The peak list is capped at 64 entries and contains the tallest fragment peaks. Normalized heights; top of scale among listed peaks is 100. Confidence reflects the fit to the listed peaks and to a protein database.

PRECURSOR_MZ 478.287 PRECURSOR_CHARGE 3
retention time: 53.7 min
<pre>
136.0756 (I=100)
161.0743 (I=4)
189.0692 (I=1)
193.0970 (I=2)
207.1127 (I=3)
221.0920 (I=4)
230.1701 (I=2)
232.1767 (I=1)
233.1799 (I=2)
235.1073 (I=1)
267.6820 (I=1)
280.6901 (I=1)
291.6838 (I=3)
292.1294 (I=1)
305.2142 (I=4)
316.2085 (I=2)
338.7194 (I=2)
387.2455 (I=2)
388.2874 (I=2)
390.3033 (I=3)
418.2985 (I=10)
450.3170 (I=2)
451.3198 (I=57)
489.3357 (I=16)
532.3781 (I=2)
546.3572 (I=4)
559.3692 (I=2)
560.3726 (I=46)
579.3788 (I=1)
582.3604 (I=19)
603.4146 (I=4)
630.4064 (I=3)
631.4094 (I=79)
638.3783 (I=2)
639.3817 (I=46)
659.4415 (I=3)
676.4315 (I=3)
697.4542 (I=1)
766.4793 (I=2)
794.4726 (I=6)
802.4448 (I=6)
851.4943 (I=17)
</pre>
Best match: [+304.2071]-LAAAYGMK[+304.2071], high
Formula: C53[13C]14H111N11[15N]4O16S; Calculated monoisotopic mass: 1431.8405 Da; Bond coverage: 7 of 7; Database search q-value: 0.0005; Protein match: Ras-related protein Rab-39B (Rab39b, Q8BHC1); Location: 141-148; Protein's organism: Mus musculus; Residues the ladder does not order: none
Fragment matches: 136.08 = imm(Y) | 161.07 = int. GM-CO | 189.07 = int. GM | 193.10 = int. YG-CO | 207.11 = int. AY-CO | 221.09 = int. YG | 235.11 = int. AY | 291.68 = y2²⁺ | 292.13 = int. AYG | 305.21 = tag ion | 390.30 = a1 | 418.30 = b1 | 451.32 = y1 | 489.34 = b2 | 532.38 = a3 | 560.37 = b3 | 582.36 = y2 | 603.41 = a4 | 631.41 = b4 | 639.38 = y3 | 766.48 = a5 | 794.47 = b5 | 802.44 = y4 | 851.49 = b6

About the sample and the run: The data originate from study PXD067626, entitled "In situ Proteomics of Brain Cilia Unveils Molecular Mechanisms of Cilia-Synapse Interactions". The biological source of the sample is Mus musculus. The sample: extract: streptavidin-enriched biotinylated proteins; fraction: fraction 10. Digestion of the proteins employed trypsin. The technique used to fragment the peptides was HCD.